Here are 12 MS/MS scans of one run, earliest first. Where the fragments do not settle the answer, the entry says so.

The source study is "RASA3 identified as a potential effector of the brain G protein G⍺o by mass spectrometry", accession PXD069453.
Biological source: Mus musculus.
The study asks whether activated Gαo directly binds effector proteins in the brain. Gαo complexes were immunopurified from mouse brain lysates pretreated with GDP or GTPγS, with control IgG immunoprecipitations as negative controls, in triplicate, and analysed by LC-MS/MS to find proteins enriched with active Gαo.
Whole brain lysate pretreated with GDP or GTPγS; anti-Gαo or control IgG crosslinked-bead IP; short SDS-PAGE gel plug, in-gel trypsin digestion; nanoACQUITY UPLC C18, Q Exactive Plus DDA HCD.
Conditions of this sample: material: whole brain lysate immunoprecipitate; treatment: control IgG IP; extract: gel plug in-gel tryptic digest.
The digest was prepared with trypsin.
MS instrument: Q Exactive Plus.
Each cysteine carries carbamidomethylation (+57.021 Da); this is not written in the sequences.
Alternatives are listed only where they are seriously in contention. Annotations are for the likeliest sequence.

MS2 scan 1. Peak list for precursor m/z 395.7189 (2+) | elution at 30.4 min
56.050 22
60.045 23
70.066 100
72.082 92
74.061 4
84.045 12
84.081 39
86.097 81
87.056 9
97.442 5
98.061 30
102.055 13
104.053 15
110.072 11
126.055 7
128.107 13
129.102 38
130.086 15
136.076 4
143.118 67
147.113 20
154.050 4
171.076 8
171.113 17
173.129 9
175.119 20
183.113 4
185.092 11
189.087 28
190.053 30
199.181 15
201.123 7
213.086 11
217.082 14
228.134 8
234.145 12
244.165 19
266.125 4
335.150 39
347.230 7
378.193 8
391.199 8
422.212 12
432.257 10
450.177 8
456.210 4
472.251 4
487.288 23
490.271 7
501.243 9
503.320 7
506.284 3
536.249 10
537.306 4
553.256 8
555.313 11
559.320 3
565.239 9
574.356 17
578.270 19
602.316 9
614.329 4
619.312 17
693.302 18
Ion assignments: 60.05 [a1], 72.08 [V immonium], 84.05 [E-H2O immonium], 84.08 [K-NH3 immonium], 86.10 [L/I immonium], 102.06 [E immonium], 129.10 [y1-H2O], 130.09 [y1-NH3], 147.11 [y1], 189.09 [a2], 217.08 [b2], 228.13 [int AGV], 234.15 [y2], 347.23 [y3], 503.32 [y5], 574.36 [y6]
Peptide: SEAGVISK 95%
Modifications: none | Cleavages seen: 5 of 7 | Source protein: AP-3 complex subunit beta-1 (Ap3b1, Q9Z1T1) | Protein positions: 331-338

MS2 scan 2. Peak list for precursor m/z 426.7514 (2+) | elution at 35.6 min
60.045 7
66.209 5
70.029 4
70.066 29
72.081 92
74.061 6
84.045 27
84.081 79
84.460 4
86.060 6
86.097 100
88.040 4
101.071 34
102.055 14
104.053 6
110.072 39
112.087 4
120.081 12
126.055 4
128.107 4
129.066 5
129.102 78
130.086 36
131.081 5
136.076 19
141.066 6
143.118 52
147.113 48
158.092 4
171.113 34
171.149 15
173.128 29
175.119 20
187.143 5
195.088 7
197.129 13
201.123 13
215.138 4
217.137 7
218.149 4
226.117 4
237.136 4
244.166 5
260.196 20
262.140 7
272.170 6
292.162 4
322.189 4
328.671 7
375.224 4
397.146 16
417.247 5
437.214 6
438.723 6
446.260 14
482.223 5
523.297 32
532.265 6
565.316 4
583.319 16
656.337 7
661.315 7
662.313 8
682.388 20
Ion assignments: 72.08 [V immonium], 84.08 [K-NH3 immonium], 86.10 [L/I immonium], 88.04 [D immonium], 110.07 [H immonium], 129.10 [y1-H2O], 130.09 [y1-NH3], 143.12 [a2], 147.11 [y1], 171.11 [b2], 237.14 [int VH], 262.14 [y2], 292.16 [y5 2+], 322.19 [int HAL], 375.22 [y3], 437.21 [int HALD], 446.26 [y4], 583.32 [y5], 682.39 [y6]
Peptide: AVVHALDK 99%
Modifications: none | Cleavages seen: 6 of 7 | Source protein: Ectopic P granules protein 5 homolog (Epg5, Q80TA9) | Protein positions: 1050-1057

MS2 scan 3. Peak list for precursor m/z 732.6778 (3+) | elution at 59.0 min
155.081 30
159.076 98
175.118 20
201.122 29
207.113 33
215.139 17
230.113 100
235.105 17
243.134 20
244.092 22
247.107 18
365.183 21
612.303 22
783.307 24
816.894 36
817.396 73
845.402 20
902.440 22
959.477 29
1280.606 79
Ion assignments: 155.08 [int GP], 159.08 [b2], 175.12 [y1], 207.11 [int AY-CO], 230.11 [b3], 235.11 [int AY], 816.89 [y16 2+], 845.40 [y17 2+], 959.48 [y9], 1280.61 [y12]
Peptide: SAAYNGPPASPSHETGAFAHAR 90%
Modifications: none | Cleavages seen: 7 of 21 | Source protein: Serine/threonine-protein kinase MARK1 (Mark1, Q8VHJ5) | Protein positions: 624-645

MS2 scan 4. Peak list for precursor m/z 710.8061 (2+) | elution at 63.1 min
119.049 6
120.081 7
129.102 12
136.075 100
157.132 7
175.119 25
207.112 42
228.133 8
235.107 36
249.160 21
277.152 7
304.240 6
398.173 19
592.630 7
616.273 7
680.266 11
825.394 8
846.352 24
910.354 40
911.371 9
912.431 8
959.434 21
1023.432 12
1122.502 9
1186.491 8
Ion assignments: 136.08 [Y immonium], 175.12 [y1], 207.11 [a2], 235.11 [b2], 249.16 [int YL-CO], 277.15 [int YL], 398.17 [b3], 680.27 [y5], 846.35 [y7-CH4SO], 910.35 [y7], 959.43 [y8-CH4SO], 1023.43 [y8], 1122.50 [y9-CH4SO], 1186.49 [y9]
Peptide: AYYLTENDM[Oxidation]ER 99%
Modifications: oxidation on M9 | Cleavages seen: 5 of 10 | Source protein: Syndetin (Vps50, Q8CI71) | Protein positions: 909-919

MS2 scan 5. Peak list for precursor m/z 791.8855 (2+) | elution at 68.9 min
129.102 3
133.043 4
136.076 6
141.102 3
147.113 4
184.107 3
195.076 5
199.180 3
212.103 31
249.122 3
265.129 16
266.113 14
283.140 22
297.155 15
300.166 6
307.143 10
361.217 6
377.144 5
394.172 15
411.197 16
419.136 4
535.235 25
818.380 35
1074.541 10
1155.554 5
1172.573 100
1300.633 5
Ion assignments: 184.11 [a2], 195.08 [b2-NH3], 212.10 [b2], 265.13 [b3-H2O], 266.11 [b3-NH3], 283.14 [b3], 297.16 [int PAQ], 361.22 [y3], 394.17 [b4-NH3], 411.20 [b4], 818.38 [y8], 1155.55 [y12-NH3], 1172.57 [y12], 1300.63 [y13]
Peptide: NPAQPASVPGGMDVSR 90%
Modifications: none | Cleavages seen: 5 of 15 | Source protein: Glutamyl-tRNA(Gln) amidotransferase subunit A, mitochondrial (Qrsl1, Q9CZN8) | Protein positions: 257-272

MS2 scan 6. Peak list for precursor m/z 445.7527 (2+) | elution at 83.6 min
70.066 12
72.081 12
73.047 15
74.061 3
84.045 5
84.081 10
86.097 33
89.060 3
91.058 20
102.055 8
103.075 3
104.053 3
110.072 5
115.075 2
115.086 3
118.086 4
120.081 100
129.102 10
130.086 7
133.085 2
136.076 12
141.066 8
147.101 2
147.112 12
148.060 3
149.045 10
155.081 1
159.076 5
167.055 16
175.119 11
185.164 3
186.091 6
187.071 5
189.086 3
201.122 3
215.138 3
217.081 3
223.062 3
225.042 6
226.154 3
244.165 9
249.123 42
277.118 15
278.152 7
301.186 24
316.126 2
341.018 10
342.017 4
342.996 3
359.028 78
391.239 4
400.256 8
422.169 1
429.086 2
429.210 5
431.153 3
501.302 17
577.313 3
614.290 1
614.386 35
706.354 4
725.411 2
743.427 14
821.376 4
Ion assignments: 70.07 [P immonium], 72.08 [V immonium], 74.06 [T immonium], 84.05 [E-H2O immonium], 84.08 [K-NH3 immonium], 86.10 [L/I immonium], 102.06 [E immonium], 120.08 [F immonium], 129.10 [y1-H2O], 130.09 [y1-NH3], 147.11 [y1], 155.08 [int GP], 201.12 [int TV], 215.14 [int IT], 226.15 [y2-H2O], 244.17 [y2], 249.12 [a2], 277.12 [b2], 301.19 [y3], 400.26 [y4], 501.30 [y5], 614.39 [y6], 725.41 [y7-H2O], 743.43 [y7]
Peptide: FEITVGPK 99%
Modifications: none | Cleavages seen: 7 of 7 | Source protein: AP-3 complex subunit mu-2 (Ap3m2, Q8R2R9) | Protein positions: 291-298

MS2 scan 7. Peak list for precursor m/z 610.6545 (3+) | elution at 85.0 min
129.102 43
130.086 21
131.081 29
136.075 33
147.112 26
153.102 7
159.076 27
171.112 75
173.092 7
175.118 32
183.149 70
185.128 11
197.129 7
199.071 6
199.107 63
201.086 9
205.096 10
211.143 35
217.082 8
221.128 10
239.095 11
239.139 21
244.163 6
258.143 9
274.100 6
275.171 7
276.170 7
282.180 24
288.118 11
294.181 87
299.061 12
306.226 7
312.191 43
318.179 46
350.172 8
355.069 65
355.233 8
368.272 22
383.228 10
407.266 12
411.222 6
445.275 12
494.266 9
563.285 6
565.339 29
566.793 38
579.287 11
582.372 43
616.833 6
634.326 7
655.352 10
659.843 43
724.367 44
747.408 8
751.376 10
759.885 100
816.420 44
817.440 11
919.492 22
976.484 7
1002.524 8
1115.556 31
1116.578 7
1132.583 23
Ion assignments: 136.08 [Y immonium], 171.11 [a2], 173.09 [int AE-CO], 175.12 [y1], 183.15 [int PL-CO], 185.13 [int LA], 197.13 [int VP], 199.07 [int ES-H2O], 199.11 [b2], 201.09 [int AE], 211.14 [int PL], 217.08 [int ES], 282.18 [int PLA], 288.12 [int AES], 294.18 [b3-H2O], 312.19 [b3], 355.23 [a4], 383.23 [b4], 411.22 [int PLAE], 566.79 [y10 2+], 659.84 [y12 2+], 724.37 [y13 2+], 751.38 [y14-NH3 2+], 759.89 [y14 2+], 816.42 [y15 2+], 1115.56 [y10-NH3], 1132.58 [y10]
Peptide: TPLAESVPYGEAVANRR 90%
Modifications: none | Cleavages seen: 6 of 16 | Source protein: Protein phosphatase 1 regulatory subunit 21 (Ppp1r21, Q3TDD9) | Protein positions: 533-549

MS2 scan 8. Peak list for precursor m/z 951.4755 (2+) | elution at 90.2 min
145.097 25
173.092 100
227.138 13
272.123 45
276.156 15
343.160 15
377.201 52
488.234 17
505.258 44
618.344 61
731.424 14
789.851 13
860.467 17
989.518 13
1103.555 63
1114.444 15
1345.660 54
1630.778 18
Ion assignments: 145.10 [a2], 173.09 [b2], 272.12 [int VGD], 276.16 [y2], 343.16 [int DLN], 377.20 [y3], 488.23 [y4-NH3], 505.26 [y4], 618.34 [y5], 731.42 [y6], 860.47 [y7], 989.52 [y8], 1103.56 [y9], 1345.66 [y11], 1630.78 [y14]
Peptide: TAVGDLNQNEEILQTEK 99%
Modifications: none | Cleavages seen: 11 of 16 | Source protein: Glutamate receptor ionotropic, delta-2 (Grid2, Q61625) | Protein positions: 46-62

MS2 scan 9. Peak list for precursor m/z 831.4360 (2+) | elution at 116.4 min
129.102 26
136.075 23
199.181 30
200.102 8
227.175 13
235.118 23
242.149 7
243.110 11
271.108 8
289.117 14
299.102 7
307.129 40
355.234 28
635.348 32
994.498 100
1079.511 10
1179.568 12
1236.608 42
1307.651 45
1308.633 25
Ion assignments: 136.08 [Y immonium], 199.18 [a2], 200.10 [int QA], 227.18 [b2], 242.15 [int LQ], 243.11 [int GGQ], 355.23 [b3], 635.35 [y5], 994.50 [y8], 1179.57 [y10], 1236.61 [y11], 1307.65 [y12]
Peptide: ILQAGGQPFDYSPIR 90%
Modifications: none | Cleavages seen: 6 of 14

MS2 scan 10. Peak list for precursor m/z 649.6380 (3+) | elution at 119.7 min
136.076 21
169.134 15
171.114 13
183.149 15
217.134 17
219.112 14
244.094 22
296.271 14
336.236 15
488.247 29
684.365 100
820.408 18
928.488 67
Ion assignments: 488.25 [y4], 684.37 [y6], 928.49 [y8]
Peptide: DTDSEEQTLPFPVPSER 60%

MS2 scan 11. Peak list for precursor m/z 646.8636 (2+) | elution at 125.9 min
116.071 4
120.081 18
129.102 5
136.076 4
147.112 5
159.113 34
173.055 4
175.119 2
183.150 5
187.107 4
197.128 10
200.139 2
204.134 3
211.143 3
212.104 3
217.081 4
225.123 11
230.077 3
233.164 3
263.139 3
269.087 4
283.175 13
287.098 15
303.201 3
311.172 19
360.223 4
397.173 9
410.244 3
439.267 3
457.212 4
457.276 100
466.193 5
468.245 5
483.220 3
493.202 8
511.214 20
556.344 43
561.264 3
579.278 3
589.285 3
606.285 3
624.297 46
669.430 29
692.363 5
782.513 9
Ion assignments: 129.10 [y1-H2O], 147.11 [y1], 173.06 [int GD], 197.13 [a2], 212.10 [int PGG], 225.12 [b2], 230.08 [int DN], 287.10 [int GDN], 303.20 [y3], 311.17 [int VPGG], 360.22 [y4], 397.17 [b4], 457.28 [y5], 483.22 [a5], 493.20 [b5-H2O], 511.21 [b5], 556.34 [y6], 606.29 [b6-H2O], 624.30 [b6], 669.43 [y7], 782.51 [y8]
Peptide: [Gln->pyro-Glu]-QIGDNLIVPGGVK 99%
Modifications: cyclisation to pyroglutamate on the N-terminus | Cleavages seen: 9 of 12 | Source protein: Dihydropyrimidinase-related protein 3 (Dpysl3, Q62188) | Protein positions: 44-56

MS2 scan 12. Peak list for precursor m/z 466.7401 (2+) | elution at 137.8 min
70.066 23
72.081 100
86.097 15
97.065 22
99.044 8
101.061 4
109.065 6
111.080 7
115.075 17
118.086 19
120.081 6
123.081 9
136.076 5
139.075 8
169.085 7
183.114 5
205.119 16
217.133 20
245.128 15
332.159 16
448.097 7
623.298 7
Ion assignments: 70.07 [P immonium], 72.08 [V immonium], 118.09 [y1], 120.08 [F immonium], 183.11 [a2], 205.12 [y2], 217.13 [int PF-CO], 245.13 [int PF], 332.16 [int PFS], 623.30 [y6]
Peptide: [Gln->pyro-Glu]-QVVPFSSSV 90%
Modifications: cyclisation to pyroglutamate on the N-terminus | Cleavages seen: 3 of 8 | Source protein: Guanine deaminase (Gda, Q9R111) | Protein positions: 446-454